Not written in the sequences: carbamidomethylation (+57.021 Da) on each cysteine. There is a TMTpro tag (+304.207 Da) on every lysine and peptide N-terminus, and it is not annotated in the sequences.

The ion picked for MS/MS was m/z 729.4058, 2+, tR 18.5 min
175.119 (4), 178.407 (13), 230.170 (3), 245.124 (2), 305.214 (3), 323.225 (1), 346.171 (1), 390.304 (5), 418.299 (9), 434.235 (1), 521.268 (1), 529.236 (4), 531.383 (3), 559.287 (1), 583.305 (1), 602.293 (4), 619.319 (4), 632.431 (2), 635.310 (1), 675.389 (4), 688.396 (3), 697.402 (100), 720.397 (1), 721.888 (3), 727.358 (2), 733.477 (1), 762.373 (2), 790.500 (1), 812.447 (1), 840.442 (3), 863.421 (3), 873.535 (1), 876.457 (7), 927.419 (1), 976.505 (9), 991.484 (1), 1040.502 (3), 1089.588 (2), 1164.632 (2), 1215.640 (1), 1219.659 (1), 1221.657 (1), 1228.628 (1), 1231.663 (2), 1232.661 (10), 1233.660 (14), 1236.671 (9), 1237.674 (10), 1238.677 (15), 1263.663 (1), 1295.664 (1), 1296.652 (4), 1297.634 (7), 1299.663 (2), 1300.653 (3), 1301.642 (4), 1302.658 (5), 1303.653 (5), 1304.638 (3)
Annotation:
697.40 → precursor-CH4SO++
976.51 → y10-CH4SO
418.30 → b1
390.30 → a1
175.12 → y1
863.42 → y9-CH4SO
1040.50 → y10
305.21 → whole tag
531.38 → b2
632.43 → b3
245.12 → y2-NH3
762.37 → y8-CH4SO
434.24 → y4
790.50 → b5
733.48 → b4
927.42 → y9
346.17 → y3-NH3
720.40 → precursor-H2O++
873.54 → b6-CH4SO
521.27 → y5
Proposed sequence: ILTTGM(ox)SATSR
Estimated confidence: 85%
PTMs: oxidation on M6
Molecular formula: C54[13C]7H109N15[15N]2O21S
Mass error: +6.2 ppm
Matched intensity: 49%
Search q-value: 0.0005
Protein: DNA replication licensing factor MCM4 (MCM4, P33991)
Cleavage: one end was not made by the enzyme

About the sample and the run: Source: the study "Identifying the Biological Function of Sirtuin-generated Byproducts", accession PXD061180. The sample comes from Homo sapiens. The digest was prepared with trypsin. Fragmentation: HCD; instrument: Orbitrap Fusion Lumos.